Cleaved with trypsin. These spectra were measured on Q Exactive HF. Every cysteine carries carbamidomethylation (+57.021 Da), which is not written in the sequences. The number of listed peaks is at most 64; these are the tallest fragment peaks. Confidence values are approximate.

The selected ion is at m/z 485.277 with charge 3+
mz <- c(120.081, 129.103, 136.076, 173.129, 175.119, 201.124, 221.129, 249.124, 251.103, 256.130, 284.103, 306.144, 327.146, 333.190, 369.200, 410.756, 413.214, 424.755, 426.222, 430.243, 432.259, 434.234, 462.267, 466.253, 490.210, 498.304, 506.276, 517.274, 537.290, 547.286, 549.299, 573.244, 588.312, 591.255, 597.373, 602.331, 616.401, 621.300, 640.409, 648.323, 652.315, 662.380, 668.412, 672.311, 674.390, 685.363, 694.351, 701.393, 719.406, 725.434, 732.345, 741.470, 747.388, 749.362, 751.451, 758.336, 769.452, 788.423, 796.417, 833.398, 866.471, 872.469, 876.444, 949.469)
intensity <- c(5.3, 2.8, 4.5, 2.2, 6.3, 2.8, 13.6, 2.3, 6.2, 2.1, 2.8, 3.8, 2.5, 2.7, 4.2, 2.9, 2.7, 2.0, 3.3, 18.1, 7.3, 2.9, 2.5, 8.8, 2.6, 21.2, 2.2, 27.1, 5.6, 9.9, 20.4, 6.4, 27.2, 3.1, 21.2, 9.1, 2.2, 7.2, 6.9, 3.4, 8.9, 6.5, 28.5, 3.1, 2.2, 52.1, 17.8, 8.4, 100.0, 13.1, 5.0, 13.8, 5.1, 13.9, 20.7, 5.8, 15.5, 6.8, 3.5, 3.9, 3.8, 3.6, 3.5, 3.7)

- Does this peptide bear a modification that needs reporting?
  No.

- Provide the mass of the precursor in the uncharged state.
  1452.809 Da, where the mass equals 3 times (m/z − 1.00728).

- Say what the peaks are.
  [(175.119, "y1"), (333.190, "y3"), (430.243, "y4"), (517.274, "y5"), (588.312, "y6"), (685.363, "y7"), (498.304, "b4"), (597.373, "b5"), (668.412, "b6"), (769.452, "b7"), (413.214, "y4-NH3"), (751.451, "b7-H2O"), (424.755, "b8-H2O^2"), (256.130, "PAS internal")]

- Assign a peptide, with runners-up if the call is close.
  * LRLDVATPASPASR, 0.99

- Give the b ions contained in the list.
  b4, b5, b6 and b7.

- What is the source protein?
  CTP synthase (BN1205_105030, B6KVB6, Toxoplasma gondii), residues 324 to 337.

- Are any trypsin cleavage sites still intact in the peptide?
  Missed cleavages: 1; C-terminal to R2.